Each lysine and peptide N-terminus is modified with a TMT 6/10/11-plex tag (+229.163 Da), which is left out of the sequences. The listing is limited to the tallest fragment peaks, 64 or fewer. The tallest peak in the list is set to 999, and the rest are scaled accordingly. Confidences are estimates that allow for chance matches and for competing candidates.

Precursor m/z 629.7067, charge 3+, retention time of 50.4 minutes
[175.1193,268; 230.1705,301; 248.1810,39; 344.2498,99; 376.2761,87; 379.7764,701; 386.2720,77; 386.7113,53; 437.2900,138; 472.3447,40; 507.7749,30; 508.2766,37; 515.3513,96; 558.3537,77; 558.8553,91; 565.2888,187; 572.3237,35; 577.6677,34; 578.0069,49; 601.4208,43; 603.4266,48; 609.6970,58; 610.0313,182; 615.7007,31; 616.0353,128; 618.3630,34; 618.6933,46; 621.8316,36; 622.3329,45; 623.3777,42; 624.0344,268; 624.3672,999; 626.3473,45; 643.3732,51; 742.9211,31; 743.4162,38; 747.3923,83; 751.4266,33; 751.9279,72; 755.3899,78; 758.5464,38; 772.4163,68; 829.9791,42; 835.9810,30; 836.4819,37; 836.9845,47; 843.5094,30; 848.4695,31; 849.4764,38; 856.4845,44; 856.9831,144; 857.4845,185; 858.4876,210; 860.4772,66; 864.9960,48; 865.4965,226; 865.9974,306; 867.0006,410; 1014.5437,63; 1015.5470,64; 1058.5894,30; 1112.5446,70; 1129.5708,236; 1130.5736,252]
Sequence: RQEELEDLIKR, 0.99
Molecular formula: C76[13C]8H145N21[15N]2O25
Calculated mass: 1886.0991 Da
Mass error: -0.4 ppm
Matched intensity: 45%
Protein match: Paramyosin, short form (Prm, P35416)
Position in protein: 133-143
Protein's organism: Drosophila melanogaster
Neutral mass: 1886.098 Da
Order taken from the database: Q2-E3, L5-E6, I9-K10
Ions assigned:
175.12: y1
758.55: y4
379.78: y4(2+)
437.29: y5(2+)
558.35: y7(2+)
751.43: y10(2+)
386.27: b1
643.37: b3
772.42: b4
386.71: b4(2+)
1014.54: b6
507.77: b6(2+)
1129.57: b7
565.29: b7(2+)
621.83: b8(2+)
515.35: y2-NH3
626.35: b3-NH3
755.39: b4-NH3
1112.54: b7-NH3
624.03: precursor-NH3(3+)
230.17: intact tag
508.28: b6(2+) isotope
558.86: y7(2+) isotope
622.33: b8(2+) isotope
1015.55: b6 isotope
1130.57: b7 isotope

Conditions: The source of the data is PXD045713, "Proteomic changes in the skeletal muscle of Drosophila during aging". The biological material was derived from Drosophila melanogaster. The sample: run type: fraction series; strain: w1118; material: thorax (skeletal muscle), male; mixed conditions: age 1 week and 8 weeks; fraction: 13. Proteolysis was carried out with trypsin. MS instrument: Orbitrap Fusion | fragmentation: HCD.